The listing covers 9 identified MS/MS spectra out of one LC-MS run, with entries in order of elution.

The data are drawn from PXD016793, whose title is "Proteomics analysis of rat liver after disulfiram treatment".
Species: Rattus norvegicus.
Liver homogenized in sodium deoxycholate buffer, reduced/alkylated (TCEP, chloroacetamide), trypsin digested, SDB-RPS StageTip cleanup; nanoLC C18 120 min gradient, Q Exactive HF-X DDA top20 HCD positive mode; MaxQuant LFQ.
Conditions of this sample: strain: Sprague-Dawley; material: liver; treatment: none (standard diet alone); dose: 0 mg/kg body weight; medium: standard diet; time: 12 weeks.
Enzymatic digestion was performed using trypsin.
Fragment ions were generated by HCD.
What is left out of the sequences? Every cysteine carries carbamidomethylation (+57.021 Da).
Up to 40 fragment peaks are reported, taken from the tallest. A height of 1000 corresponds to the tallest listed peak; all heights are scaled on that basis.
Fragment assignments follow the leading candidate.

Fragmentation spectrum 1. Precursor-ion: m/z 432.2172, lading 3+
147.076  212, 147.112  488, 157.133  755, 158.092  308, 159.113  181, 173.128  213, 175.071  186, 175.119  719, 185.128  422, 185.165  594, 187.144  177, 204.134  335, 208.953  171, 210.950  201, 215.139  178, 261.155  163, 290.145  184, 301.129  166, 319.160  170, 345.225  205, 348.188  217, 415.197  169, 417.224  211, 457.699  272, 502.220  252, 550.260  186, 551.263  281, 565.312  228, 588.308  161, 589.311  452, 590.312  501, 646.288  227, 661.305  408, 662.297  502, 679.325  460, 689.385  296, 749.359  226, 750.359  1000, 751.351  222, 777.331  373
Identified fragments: 175.119 y1 +R, 417.224 y3 +QN, 646.288 y5 +ND, 777.331 y6 +M, 457.699 y7²⁺ +H, 158.092 y1-NH3, 185.165 a2
Assignment: IVPAHMNDQNR (0.99)
Bond coverage: 5 of 10; Precursor neutral mass: 1293.630 Da

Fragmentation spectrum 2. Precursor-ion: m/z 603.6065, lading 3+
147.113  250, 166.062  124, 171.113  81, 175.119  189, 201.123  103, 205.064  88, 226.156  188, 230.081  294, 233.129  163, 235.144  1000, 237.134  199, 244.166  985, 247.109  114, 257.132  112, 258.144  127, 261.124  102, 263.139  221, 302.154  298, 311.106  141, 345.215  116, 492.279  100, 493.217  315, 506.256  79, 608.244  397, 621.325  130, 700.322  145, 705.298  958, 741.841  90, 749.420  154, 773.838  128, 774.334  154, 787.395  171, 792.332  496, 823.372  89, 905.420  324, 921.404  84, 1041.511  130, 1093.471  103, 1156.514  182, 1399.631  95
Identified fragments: 147.113 y1 +K, 244.166 y2 +P, 345.215 y3 +T, 492.279 y4 +F, 621.325 y5 +E, 749.420 y6 +K, 1399.631 y12, 700.322 y12²⁺, 773.838 y13²⁺ +M(+15.99), 263.139 b2 +VY, 226.156 y2-H2O, 741.841 y13-CH4SO²⁺, 235.144 a2, 774.334 y13²⁺+i
Assignment: VYM(+15.99)GGEDYEKEFTPK (0.99)
Bond coverage: 8 of 14; Precursor neutral mass: 1807.798 Da

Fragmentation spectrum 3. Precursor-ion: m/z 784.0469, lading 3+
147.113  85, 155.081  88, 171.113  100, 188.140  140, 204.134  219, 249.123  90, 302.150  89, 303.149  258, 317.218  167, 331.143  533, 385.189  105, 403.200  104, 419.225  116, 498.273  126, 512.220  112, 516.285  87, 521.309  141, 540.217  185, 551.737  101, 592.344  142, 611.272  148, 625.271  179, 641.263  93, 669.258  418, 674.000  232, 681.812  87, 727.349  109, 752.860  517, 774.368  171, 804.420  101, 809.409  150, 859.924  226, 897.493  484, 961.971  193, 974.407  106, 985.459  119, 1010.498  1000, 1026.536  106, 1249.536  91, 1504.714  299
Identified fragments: 147.113 y1 +K, 419.225 y5, 774.368 y8 +PEE, 985.459 y10 +PN, 1504.714 y14, 752.860 y14²⁺, 809.409 y15²⁺ +L, 859.924 y16²⁺ +T, 961.971 y18²⁺ +GF, 1010.498 y19²⁺ +P, 674.000 y19³⁺, 727.349 y20³⁺ +C, 171.113 b2 +LG, 331.143 b3 +C, 303.149 a3, 155.081 internal PG, 249.123 internal FT, 302.150 internal PGF, 403.200 internal PGFT, 516.285 internal PGFTL
Assignment: LGCPGFTLPEHRPNPEEGGASK (0.90)
Bond coverage: 10 of 21; Species: Rattus norvegicus; Precursor neutral mass: 2349.119 Da

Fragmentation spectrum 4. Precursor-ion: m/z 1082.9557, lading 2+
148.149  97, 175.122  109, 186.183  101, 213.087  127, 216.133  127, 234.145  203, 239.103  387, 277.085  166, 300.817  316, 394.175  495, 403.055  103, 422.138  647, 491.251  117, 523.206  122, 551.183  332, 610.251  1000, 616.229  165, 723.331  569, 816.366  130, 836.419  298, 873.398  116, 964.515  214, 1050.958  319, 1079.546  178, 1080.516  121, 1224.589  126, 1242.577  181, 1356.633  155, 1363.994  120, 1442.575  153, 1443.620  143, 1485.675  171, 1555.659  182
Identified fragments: 234.145 y2 +SK, 394.175 y3 +C, 610.251 y5 +SE, 723.331 y6 +I, 836.419 y7 +I, 964.515 y8 +K, 1079.546 y9 +D, 1356.633 y11 +NY, 1485.675 y12 +E, 422.138 b3 +(-17.03)-QYM(+15.99), 551.183 b4 +E, 1442.575 b11, 1555.659 b12 +I, 216.133 y2-H2O, 1224.589 y10-H2O, 616.229 b5-CH4SO, 1050.958 p-CH4SO²⁺, 277.085 internal M(+15.99)E
Assignment: (-17.03)-QYM(+15.99)EEENYDKIISECSK (0.99)
Bond coverage: 11 of 16; Species: Rattus norvegicus; Precursor neutral mass: 2163.897 Da

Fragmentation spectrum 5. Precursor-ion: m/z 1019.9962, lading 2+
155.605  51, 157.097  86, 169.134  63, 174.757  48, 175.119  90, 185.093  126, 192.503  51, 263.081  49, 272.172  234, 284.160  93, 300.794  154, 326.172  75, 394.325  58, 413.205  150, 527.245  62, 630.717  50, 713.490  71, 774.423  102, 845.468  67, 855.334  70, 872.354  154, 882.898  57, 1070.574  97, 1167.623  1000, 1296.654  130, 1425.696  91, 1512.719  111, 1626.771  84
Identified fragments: 175.119 y1 +R, 272.172 y2 +P, 774.423 y7, 845.468 y8 +A, 1070.574 y10 +PQ, 1167.623 y11 +P, 1296.654 y12 +E, 1425.696 y13 +E, 1512.719 y14 +S, 1626.771 y15 +N, 185.093 b2 +SP, 284.160 b3 +V, 413.205 b4 +E, 527.245 b5 +N, 872.354 b8 +SEE, 855.334 b8-NH3, 157.097 a2, 326.172 internal PVE
Assignment: SPVENSEEPPQANFGAIPR (0.99)
Bond coverage: 12 of 18; Species: Rattus norvegicus; Precursor neutral mass: 2037.978 Da

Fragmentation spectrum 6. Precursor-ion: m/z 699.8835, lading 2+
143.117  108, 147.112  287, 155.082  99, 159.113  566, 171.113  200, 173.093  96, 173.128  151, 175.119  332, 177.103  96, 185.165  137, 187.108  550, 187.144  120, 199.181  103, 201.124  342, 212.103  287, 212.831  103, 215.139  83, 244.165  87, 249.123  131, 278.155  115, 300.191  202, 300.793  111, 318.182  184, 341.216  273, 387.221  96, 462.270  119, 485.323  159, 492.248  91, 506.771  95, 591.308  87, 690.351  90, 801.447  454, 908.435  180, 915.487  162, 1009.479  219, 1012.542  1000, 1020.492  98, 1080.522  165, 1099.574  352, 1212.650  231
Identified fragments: 175.119 y1 +R, 462.270 y4 +LSS, 591.308 y5 +E, 801.447 y7 +PL, 915.487 y8 +N, 1012.542 y9 +P, 506.771 y9²⁺, 1099.574 y10 +S, 1212.650 y11 +L, 187.108 b2 +SV, 300.191 b3 +L, 387.221 b4 +S, 159.113 a2, 173.128 internal LS-CO, 201.124 internal LS, 212.103 internal PN
Assignment: SVLSPNPLELSSR (0.99)
Bond coverage: 8 of 12; Species: Rattus norvegicus; Precursor neutral mass: 1397.752 Da

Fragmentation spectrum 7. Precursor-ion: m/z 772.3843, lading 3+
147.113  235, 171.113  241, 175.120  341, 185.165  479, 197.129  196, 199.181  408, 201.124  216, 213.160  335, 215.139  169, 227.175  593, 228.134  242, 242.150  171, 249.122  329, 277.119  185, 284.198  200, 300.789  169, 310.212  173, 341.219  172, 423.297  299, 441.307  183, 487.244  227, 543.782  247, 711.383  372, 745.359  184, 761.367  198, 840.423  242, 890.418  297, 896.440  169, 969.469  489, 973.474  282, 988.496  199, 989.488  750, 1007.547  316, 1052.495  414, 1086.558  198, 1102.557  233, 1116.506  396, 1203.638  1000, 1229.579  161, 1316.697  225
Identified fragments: 175.120 y1 +R, 711.383 y5, 840.423 y6 +E, 969.469 y7 +E, 1116.506 y8 +M(+15.99), 1229.579 y9 +L, 213.160 b2 +VL, 745.359 b6, 973.474 b8 +VE, 487.244 b8²⁺, 1086.558 b9 +L, 543.782 b9²⁺, 185.165 a2
Assignment: VLHEEHVELLM(+15.99)EEFEFLR (0.99)
Bond coverage: 9 of 17; Species: Rattus norvegicus; Precursor neutral mass: 2314.131 Da

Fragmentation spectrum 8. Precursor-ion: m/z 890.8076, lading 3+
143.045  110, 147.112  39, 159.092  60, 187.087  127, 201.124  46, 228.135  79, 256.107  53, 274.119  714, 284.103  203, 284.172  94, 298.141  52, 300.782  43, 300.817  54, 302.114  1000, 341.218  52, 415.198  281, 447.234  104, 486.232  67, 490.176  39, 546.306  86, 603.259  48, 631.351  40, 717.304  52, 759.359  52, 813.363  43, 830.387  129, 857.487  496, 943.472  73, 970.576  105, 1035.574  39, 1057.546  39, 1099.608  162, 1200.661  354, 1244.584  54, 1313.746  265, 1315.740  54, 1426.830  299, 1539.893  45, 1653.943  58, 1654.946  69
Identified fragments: 147.112 y1 +K, 284.172 y2 +H, 447.234 y3 +Y, 546.306 y4 +V, 857.487 y7 +PTL, 970.576 y8 +I, 1099.608 y9 +E, 1200.661 y10 +T, 1313.746 y11 +L, 1426.830 y12 +L, 1539.893 y13 +I, 1653.943 y14 +N, 1035.574 y18²⁺, 302.114 b2 +DW, 415.198 b3 +L, 486.232 b4 +A, 1244.584 b11, 284.103 b2-H2O, 274.119 a2, 228.135 internal IN, 341.218 internal INI, 159.092 W immonium, 1654.946 y14+i
Assignment: DWLADTSDINILLTEIPTLVYHK (0.99)
Bond coverage: 16 of 22; Species: Rattus norvegicus; Precursor neutral mass: 2669.401 Da

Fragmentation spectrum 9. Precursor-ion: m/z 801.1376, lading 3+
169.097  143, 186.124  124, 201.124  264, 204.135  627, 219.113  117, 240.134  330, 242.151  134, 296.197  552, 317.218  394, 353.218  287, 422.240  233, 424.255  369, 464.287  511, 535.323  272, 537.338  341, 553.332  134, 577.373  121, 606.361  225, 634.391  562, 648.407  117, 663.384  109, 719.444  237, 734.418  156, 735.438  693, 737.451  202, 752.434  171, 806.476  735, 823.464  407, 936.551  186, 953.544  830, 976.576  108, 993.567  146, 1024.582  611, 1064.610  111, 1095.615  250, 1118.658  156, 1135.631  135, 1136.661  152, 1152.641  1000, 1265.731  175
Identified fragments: 204.135 y2 +GK, 317.218 y3 +L, 464.287 y4 +F, 577.373 y5 +L, 634.391 y6 +G, 735.438 y7 +T, 806.476 y8 +A, 953.544 y9 +F, 1024.582 y10 +A, 1095.615 y11 +A, 1152.641 y12 +G, 1265.731 y13 +L, 201.124 b2 +LS, 553.332 b6, 737.451 b8 +LA, 1136.661 b13, 186.124 y2-H2O, 296.197 b3-H2O, 535.323 b6-H2O, 648.407 b7-H2O, 719.444 b8-H2O, 976.576 b11-H2O, 1118.658 b13-H2O, 169.097 internal PA, 219.113 internal AF, 240.134 internal PAA, 242.151 internal ALG, 353.218 internal IPAA, 424.255 internal PAALA, 537.338 internal PAALAL
Assignment: LSIPAALALGSAALGAAFATGLFLGK (0.99)
Bond coverage: 15 of 25; Precursor neutral mass: 2400.391 Da